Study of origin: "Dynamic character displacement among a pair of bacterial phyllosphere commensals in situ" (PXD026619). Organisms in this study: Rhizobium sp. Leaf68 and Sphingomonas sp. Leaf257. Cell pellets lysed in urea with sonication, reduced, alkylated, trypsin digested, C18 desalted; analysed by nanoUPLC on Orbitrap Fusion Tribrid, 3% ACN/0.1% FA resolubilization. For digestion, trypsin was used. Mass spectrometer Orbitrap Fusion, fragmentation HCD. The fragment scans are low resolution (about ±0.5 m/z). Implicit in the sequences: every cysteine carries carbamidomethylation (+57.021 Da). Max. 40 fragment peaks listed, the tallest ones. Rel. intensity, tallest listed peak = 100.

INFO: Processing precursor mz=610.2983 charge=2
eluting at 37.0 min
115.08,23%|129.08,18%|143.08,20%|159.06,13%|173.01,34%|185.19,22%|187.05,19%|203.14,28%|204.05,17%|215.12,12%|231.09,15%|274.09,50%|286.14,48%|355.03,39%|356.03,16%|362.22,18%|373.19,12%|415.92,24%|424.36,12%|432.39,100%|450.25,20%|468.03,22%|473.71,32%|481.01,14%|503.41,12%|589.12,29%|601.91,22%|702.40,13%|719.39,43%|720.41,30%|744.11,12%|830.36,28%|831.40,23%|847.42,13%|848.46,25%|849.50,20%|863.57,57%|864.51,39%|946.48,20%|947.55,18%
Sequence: (carb)-VMVQGYHGTGK, 0.85; alternatively another sequence or form, 0.15
Modifications: carbamylation on the N-terminus | Error: +0.4 ppm | Share of listed intensity explained: 35% | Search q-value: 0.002 | Observed mass: 1218.582 Da | Stretches of unproven order: G5-H7, G8-K11
Matched peaks:
362.22,y4
719.39,y7
847.42,y8
424.36,y8²⁺
946.48,y9
473.71,y9²⁺
143.08,b1
274.09,b2
373.19,b3
129.08,y1-H2O
187.05,y2-NH3
702.40,y7-NH3
355.03,b3-H2O
115.08,a1
830.36,y8-NH3 or a7